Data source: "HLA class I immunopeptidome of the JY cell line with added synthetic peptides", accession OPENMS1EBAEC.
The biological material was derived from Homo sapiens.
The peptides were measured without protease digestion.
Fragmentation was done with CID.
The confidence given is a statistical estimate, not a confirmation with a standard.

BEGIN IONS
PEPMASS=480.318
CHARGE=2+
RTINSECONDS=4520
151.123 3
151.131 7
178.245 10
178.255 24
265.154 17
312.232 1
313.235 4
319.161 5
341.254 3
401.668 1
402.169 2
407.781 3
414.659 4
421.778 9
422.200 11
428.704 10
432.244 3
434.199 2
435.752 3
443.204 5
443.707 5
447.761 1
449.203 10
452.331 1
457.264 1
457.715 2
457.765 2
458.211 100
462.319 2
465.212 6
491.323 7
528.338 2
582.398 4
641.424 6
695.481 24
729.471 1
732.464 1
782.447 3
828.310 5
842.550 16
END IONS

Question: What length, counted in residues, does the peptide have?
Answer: Peptide length = 9 residues.

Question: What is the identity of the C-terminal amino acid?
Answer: Residue: valine (V).

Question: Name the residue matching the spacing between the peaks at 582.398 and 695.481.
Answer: It works out to 113.083, which fits leucine or isoleucine (L/I) (residue mass 113.084).

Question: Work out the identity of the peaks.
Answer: 265.154 is y2 +FV, 491.323 is y4 +LL, 732.464 is y7 +LGA, 341.254 is b3 +KVL, 582.398 is b6 +GAL, 695.481 is b7 +L, 842.550 is b8 +F, 421.778 is b8++

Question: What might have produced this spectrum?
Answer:
1) KVLGALLFV (firm)

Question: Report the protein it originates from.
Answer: Trafficking protein particle complex subunit 5 (TRAPPC5, Q8IUR0), residues 81 to 89.

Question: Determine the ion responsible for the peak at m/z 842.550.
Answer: Peak at m/z 842.550, assigned b8: the first 8 residues (KVLGALLF), charge 1+.

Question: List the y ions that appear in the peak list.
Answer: y2, y4 and y7.

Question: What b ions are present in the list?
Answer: b3, b6, b7 and b8.